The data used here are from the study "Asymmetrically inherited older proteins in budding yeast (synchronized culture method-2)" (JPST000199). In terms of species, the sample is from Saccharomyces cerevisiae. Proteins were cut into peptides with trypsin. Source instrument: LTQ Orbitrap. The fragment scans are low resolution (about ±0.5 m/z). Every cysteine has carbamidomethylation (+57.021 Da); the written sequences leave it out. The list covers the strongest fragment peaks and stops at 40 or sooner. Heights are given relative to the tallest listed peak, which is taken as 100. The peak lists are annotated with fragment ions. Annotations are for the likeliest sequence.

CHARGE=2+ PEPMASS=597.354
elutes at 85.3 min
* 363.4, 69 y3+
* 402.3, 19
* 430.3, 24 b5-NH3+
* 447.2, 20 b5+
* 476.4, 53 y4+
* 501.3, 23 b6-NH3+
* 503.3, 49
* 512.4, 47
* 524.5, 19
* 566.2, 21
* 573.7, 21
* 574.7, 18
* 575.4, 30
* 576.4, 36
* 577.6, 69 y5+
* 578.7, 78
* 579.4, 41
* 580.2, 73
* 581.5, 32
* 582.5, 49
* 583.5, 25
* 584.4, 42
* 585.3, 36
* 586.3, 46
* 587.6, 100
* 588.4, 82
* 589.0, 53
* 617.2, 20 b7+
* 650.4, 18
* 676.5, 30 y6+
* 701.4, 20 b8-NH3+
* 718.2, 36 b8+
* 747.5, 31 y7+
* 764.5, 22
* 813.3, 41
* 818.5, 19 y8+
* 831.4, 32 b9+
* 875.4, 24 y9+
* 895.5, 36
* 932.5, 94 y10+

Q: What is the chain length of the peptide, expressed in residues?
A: 12 residues.

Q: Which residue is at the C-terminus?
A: That is lysine (K).

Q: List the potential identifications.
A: NFGGAAVTIPLK[+6.0201] (99%)

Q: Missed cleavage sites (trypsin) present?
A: Zero.